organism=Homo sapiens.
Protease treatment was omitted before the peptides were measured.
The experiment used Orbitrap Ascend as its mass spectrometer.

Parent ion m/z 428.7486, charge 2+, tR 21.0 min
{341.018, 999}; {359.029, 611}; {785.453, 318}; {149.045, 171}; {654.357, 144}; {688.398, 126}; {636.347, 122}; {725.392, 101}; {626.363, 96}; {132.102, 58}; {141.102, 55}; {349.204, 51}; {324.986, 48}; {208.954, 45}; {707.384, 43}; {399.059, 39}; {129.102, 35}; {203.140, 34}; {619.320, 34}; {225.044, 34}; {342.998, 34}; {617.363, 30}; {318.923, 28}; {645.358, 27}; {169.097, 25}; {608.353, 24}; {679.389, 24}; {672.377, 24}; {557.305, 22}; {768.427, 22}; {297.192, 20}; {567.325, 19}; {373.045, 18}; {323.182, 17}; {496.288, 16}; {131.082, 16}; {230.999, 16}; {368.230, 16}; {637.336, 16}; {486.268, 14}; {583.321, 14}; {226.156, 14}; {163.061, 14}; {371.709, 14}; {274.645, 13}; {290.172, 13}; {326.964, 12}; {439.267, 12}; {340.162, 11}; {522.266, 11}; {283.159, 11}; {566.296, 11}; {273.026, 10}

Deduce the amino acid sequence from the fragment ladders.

Precursor m/z 428.7486 at 2+ works out to 855.483 Da neutral mass.

y ladder, starting at 19.018 for water plus a proton, read from the C-terminus:
y1 132.102: +113.084 = L/I
y2 203.140: +71.038 = A
y3 290.172: +87.032 = S
y ion 617.363: +327.191 = an unassigned stretch
y ion 688.398: +71.035 = A
y ion 785.453: +97.055 = P
From the last y ion to the whole peptide (MH+): 71.04 = A

b ladder, starting at 1.007 for a proton, read from the N-terminus:
b2 169.097: +168.090 = a gap that could be A + P
b4 368.230: +199.133 = a gap that could be A + K
b5 439.267: +71.037 = A
b6 567.325: +128.058 = Q
b7 654.357: +87.032 = S
b8 725.392: +71.035 = A
Difference between MH+ less water and the last b ion: 113.09 = L/I

b 368.230 plus y 617.363 differs from the neutral mass plus two protons by 128.10 = K

Match: APAKAQSAL, calculated mass 855.481 Da. These steps cannot tell L from I.

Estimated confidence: 0.99
Ion assignments: 132.10: y1; 141.10: a2; 169.10: b2; 203.14: y2; 290.17: y3; 297.19: int(PAK); 368.23: b4; 439.27: b5; 496.29: int(PAKAQ); 567.33: b6; 583.32: int(PAKAQS); 617.36: y6; 626.36: a7; 636.35: b7-18; 637.34: b7-17; 654.36: b7; 688.40: y7; 707.38: b8-18; 725.39: b8; 768.43: y8-17; 785.45: y8